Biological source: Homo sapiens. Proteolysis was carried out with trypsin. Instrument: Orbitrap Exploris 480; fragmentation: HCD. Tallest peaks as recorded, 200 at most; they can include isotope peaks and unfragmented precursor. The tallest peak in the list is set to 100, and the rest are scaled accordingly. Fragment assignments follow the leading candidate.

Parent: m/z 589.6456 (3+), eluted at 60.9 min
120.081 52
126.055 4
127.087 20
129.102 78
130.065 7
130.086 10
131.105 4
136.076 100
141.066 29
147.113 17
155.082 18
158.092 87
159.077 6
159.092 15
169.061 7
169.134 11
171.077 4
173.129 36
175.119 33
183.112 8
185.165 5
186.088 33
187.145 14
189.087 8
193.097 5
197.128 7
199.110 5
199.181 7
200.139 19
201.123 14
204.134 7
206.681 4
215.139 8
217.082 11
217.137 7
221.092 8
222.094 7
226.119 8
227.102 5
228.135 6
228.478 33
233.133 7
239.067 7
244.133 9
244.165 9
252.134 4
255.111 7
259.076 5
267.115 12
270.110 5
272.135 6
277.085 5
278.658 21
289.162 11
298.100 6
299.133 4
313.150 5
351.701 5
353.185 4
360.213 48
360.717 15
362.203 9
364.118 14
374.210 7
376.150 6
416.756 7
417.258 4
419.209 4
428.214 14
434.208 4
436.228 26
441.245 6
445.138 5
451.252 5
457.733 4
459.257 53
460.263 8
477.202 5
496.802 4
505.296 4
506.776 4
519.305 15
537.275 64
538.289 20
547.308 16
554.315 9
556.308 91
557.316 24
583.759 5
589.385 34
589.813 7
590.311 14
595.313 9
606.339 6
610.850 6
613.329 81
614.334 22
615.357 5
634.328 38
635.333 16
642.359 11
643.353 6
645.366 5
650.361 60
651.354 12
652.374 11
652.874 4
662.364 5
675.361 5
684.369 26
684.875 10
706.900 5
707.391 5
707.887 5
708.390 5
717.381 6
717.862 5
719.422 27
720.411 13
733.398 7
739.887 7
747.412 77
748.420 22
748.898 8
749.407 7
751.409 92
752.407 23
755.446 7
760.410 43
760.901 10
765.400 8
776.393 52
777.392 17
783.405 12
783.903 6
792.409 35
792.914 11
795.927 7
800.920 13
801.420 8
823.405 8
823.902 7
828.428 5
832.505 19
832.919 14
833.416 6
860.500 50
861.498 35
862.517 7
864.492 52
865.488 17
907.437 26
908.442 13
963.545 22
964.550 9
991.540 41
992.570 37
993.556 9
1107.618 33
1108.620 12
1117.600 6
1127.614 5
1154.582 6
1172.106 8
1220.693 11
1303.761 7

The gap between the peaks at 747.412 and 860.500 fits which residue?
Taking the difference yields 113.088, in agreement with leucine or isoleucine (L/I), residue mass 113.084.

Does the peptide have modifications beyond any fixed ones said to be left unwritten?
Nope.

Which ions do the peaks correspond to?
* 136.08 = immonium Y
* 556.31 = y6
* 613.33 = y7
* 129.10 = y1-H2O
* 747.41 = b6
* 459.26 = y5
* 776.39 = y8
* 860.50 = b7
* 991.54 = b8
* 634.33 = b5
* 173.13 = a2
* 861.50 = b7 isotope
* 719.42 = a6
* 907.44 = y9
* 557.32 = y6 isotope
* 614.33 = y7 isotope
* 963.55 = a8
* 748.42 = b6 isotope
* 278.66 = y6 2+
* 832.51 = a7
* 777.39 = y8 isotope
* 147.11 = y1
* 635.33 = b5 isotope
* 201.12 = b2
* 908.44 = y9 isotope
* 130.09 = y1-NH3
* 595.31 = y7-H2O
* 964.55 = a8 isotope
* 362.20 = y4
* 183.11 = b2-H2O
* 460.26 = y5 isotope
* 374.21 = b6 2+
* 204.13 = y2
* 441.25 = y5-H2O
* 606.34 = a5
* 313.15 = int(PGTG)
* 252.13 = b4-NH3 2+

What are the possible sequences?
SLYRNILMYGPPGTGK
Posterior probability: 99%
Probable co-eluting peptide: NASEM(+15.99)IDKLTLTFNR [z=3] - y1 175.12, b2 186.09, y2 289.16, y3 436.23, y4 537.28, y5 650.36, y6 751.41, y7 864.49, y9 1107.62, y10 1220.69